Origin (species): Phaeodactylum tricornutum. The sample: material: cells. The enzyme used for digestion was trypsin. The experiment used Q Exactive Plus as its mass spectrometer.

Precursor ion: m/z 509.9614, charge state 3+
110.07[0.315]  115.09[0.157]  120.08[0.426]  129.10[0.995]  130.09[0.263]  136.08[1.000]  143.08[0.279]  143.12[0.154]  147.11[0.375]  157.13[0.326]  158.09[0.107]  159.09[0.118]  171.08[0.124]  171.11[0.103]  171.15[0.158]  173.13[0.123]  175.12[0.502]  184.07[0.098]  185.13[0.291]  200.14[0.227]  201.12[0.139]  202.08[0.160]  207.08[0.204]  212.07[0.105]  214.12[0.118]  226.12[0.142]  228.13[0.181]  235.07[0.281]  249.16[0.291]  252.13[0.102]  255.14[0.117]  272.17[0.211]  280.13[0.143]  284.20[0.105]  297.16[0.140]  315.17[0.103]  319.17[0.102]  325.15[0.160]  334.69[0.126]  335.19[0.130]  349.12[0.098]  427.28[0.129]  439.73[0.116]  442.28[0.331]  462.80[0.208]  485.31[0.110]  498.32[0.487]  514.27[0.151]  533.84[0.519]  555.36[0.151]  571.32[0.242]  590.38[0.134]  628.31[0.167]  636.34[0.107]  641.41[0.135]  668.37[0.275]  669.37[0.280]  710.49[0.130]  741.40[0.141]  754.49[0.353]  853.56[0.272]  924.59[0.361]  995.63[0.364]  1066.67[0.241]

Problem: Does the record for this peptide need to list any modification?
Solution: Yes, the following: oxidation on M1.

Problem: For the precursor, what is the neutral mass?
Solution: 1526.862 Da, the result of (m/z minus 1.00728) times 3.

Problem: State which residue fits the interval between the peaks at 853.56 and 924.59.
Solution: The separation is 71.03, consistent with alanine (A) at residue mass 71.04.

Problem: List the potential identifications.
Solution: M(ox)SNLAAAVIRPQIK - near certain, 99%

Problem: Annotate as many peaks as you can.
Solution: 129.10 (y1-H2O), 130.09 (y1-NH3), 147.11 (y1), 171.08 (b2-CH4SO), 207.08 (a2), 214.12 (internal-AAA), 235.07 (b2), 284.20 (internal-AVI), 297.16 (internal-SNL-H2O), 315.17 (internal-SNL), 349.12 (b3), 427.28 (y7++), 462.80 (y8++), 485.31 (y4), 498.32 (y9++), 533.84 (y10++), 590.38 (y11++), 641.41 (y5), 754.49 (y6), 853.56 (y7), 924.59 (y8), 995.63 (y9), 1066.67 (y10)

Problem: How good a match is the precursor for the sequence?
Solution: The m/z should be 509.9607 in theory, so the error is +1.4 ppm.

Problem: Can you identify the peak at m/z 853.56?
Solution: m/z 853.56: y7, the last 7 residues (VIRPQIK), charge 1+.